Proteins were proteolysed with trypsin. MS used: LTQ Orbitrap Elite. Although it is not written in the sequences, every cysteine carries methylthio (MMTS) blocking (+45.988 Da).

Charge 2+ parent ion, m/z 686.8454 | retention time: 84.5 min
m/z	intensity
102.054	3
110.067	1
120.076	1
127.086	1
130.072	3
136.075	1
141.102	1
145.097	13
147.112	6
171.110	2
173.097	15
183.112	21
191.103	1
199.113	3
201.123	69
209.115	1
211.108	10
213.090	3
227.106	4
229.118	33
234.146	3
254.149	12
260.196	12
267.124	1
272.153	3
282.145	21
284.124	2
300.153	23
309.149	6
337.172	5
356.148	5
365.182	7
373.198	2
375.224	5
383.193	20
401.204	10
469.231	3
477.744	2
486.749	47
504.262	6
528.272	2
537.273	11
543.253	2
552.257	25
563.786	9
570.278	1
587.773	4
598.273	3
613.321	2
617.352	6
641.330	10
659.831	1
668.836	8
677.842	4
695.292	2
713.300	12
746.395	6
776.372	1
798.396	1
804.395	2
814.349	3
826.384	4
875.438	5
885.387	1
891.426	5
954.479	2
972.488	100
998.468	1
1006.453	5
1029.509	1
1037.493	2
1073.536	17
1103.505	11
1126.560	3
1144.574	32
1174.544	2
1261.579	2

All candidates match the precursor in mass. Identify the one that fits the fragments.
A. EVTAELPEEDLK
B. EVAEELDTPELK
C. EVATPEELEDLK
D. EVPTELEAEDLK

Which one? C, EVATPEELEDLK. b and y ions matched to peaks: 10 for A, 7 for B, 16 for C and 8 for D.

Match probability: 99%
Labelled peaks:
a1	102.05
y1	147.11
a2	201.12
b2-H2O	211.11
b2	229.12
y2	260.20
b3-H2O	282.15
b3	300.15
int. PEE	356.15
y6-NH3^2	365.18
y3	375.22
b4-H2O	383.19
b4	401.20
int. PEEL	469.23
y8-H2O^2	477.74
y8^2	486.75
y4	504.26
y9-H2O^2	528.27
y9^2	537.27
y10-H2O^2	563.79
int. PEELE	598.27
y11-H2O^2	613.32
y5	617.35
precursor-H2O^2	677.84
int. PEELED	713.30
y6	746.40
y7	875.44
y8-H2O	954.48
y8	972.49
b9	998.47
y9	1073.54
y10-H2O	1126.56
y10	1144.57